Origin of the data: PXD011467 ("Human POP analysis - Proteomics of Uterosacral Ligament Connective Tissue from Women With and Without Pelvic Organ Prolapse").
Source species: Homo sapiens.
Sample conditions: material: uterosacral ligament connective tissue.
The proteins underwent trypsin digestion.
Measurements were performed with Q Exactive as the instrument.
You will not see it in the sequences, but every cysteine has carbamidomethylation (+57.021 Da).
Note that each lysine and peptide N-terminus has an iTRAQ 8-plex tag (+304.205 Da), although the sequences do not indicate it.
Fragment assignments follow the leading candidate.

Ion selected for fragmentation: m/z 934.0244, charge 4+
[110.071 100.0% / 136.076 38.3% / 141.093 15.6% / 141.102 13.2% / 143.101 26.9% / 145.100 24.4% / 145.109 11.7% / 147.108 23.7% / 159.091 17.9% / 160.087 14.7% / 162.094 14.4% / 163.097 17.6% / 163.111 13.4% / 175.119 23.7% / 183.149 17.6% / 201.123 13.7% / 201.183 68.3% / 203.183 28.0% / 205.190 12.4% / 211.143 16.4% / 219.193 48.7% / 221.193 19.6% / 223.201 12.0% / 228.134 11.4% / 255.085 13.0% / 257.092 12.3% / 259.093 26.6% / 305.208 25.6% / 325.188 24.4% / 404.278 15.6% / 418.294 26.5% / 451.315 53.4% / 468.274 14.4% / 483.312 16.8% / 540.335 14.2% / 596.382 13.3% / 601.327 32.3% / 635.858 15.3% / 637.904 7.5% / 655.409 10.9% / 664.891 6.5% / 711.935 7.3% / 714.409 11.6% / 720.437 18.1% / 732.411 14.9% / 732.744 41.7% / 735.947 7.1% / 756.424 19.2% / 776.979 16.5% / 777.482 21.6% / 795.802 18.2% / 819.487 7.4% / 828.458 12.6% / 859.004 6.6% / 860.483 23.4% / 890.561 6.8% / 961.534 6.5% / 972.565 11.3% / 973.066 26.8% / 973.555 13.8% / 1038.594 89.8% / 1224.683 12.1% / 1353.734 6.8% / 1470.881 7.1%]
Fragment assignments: {"110.071": "imm. H", "136.076": "imm. Y", "175.119": "y1", "325.188": "int PLN", "483.312": "b3++", "540.335": "b4++", "601.327": "y5", "711.935": "b7-H2O++", "714.409": "y6", "732.744": "b13+++", "756.424": "b14+++", "777.482": "b8++", "828.458": "y7", "859.004": "b9++", "973.066": "b11++", "1038.594": "y9", "1224.683": "y11", "1353.734": "y12"}
Proposed peptide: KLN[Deamidated]NLTFLYLDHNALESVPLNLPESLR
Certainty: fair, 75%
Alternatives: KLNNLTFLYLDHNALESVPLNLPESLR as its M+1 isotope - speculative, 5%; KLNN[Deamidated]LTFLYLDHNALESVPLNLPESLR - speculative, 5%; KLNNLTFLYLDHN[Deamidated]ALESVPLNLPESLR - speculative, 5%
From protein: Mimecan (OGN, P20774)
Species: Homo sapiens
Precursor neutral mass: 3732.068 Da